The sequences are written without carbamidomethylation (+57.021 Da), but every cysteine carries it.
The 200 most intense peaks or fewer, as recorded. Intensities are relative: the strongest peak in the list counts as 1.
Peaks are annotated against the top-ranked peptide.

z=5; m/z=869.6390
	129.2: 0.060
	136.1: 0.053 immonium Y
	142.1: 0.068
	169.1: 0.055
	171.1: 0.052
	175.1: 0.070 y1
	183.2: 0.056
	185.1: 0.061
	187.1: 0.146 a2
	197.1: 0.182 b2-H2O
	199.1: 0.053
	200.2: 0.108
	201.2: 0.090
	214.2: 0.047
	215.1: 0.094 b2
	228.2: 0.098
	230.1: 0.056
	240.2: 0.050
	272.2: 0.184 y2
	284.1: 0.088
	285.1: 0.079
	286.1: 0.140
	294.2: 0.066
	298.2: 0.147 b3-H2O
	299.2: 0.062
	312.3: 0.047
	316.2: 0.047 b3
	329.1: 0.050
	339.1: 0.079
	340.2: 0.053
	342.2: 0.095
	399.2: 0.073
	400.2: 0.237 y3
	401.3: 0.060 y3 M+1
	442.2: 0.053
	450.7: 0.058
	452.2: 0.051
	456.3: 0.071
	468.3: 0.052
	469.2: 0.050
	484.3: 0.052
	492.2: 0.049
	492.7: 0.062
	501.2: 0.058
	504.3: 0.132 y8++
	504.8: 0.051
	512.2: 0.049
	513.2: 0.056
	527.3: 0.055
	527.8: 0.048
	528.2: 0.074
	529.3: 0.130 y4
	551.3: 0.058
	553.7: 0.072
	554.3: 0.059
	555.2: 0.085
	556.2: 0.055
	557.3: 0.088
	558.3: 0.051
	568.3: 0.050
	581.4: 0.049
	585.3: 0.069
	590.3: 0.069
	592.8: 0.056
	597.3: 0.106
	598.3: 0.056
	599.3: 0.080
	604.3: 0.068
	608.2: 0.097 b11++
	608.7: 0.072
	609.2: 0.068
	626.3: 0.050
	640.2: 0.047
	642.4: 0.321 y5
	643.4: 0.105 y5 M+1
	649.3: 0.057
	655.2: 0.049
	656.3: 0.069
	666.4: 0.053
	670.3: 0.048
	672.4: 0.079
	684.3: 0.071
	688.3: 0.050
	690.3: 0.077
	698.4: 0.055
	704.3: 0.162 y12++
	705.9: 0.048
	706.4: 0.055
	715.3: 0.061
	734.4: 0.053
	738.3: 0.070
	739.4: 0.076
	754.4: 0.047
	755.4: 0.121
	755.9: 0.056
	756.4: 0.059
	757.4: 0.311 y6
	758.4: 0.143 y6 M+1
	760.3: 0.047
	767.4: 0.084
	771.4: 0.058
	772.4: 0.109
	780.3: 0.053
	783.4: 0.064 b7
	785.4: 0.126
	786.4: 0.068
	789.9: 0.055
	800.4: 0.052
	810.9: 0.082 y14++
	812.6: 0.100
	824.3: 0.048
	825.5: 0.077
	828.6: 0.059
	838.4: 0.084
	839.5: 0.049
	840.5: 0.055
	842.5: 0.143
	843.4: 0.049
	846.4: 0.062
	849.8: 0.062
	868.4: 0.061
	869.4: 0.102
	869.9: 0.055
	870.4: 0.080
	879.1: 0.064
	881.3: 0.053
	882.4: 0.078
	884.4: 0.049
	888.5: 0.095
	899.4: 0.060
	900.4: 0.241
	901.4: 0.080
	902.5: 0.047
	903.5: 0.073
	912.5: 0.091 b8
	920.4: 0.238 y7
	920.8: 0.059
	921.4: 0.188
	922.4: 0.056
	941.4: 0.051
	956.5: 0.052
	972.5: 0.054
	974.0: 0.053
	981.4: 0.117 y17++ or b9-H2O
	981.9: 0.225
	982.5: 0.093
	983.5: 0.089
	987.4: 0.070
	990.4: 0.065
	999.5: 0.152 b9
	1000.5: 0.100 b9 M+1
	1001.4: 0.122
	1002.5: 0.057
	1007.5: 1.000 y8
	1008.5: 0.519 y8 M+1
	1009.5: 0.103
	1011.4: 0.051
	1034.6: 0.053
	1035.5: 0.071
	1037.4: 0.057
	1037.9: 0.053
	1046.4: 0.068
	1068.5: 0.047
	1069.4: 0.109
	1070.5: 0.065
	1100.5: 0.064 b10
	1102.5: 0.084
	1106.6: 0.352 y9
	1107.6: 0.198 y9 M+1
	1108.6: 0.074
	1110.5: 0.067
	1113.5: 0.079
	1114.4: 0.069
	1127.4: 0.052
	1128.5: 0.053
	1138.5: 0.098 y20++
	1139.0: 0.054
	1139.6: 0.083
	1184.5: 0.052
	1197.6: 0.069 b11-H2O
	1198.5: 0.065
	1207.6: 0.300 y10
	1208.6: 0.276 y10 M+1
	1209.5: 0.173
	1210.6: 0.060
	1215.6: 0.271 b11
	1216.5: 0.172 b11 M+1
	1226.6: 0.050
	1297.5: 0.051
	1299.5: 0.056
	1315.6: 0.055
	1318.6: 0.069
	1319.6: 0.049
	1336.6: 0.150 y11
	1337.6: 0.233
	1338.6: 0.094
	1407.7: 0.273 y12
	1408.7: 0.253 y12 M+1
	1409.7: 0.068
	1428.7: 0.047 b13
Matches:
- LTTPLKEESTDVNLGLDLEGKEPEDNVAETVSYDLEKPR - almost certain
Molecular formula: C187H303N47O71
Mass error: +1.0 ppm
Bonds covered: 22 of 38
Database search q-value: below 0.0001
Taxon: Trichodesmium erythraeum

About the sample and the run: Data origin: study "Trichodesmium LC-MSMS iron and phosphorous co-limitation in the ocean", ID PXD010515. Sample organism: Trichodesmium erythraeum IMS101. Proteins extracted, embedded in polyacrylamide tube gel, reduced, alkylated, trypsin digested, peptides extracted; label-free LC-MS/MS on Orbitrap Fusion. The proteins were cleaved with trypsin. The instrument in this experiment was Orbitrap Fusion. MS2 resolution: low (0.5 m/z tolerance).